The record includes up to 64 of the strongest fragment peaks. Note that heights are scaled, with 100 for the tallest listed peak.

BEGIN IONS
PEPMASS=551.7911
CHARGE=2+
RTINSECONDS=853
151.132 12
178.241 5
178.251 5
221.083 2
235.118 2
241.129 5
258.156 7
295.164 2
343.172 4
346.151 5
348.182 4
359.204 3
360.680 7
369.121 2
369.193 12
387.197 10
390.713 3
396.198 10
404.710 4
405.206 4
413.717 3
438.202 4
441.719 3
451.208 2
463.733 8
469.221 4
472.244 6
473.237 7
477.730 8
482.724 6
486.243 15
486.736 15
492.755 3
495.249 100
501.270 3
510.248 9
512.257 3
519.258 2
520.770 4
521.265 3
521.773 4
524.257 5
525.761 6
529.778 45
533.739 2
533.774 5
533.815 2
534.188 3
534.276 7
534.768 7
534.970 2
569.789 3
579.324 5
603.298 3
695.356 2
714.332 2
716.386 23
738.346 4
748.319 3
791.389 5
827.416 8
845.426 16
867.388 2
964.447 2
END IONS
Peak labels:
b2-NH3: 241.129
b2: 258.156
y2: 295.164
a3: 359.204
b6-NH3^2: 360.680
b6^2: 369.193
b3: 387.197
b7-NH3^2: 396.198
b7^2: 404.710
b8-NH3^2: 477.730
b8^2: 486.243
y8-NH3^2: 492.755
y8^2: 501.270
b4: 524.257
y5: 579.324
y6: 716.386
b7-NH3: 791.389
y7-H2O: 827.416
y7: 845.426
Assignment: TREHGRAYL - very strong
Mass error: -0.3 ppm
Bonds covered: 7 of 8
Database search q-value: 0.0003
Protein match: MORF4 family-associated protein 1 (MRFAP1, Q9Y605)
Organism: Homo sapiens
Neutral mass: 1101.568 Da

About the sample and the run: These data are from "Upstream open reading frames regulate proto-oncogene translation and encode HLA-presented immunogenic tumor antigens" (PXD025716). The biological material was derived from Homo sapiens. Sample details: material: CD34-enriched hematopoietic progenitor cells from mobilized blood; clinical group: benign (no hematological malignancy); extract: HLA class I peptides (W6/32 immunoaffinity); method: nano-LC-MS/MS, Orbitrap Fusion Lumos, CID, positive. The peptides went into the measurement without being digested by a protease. How were the ions fragmented? By CID.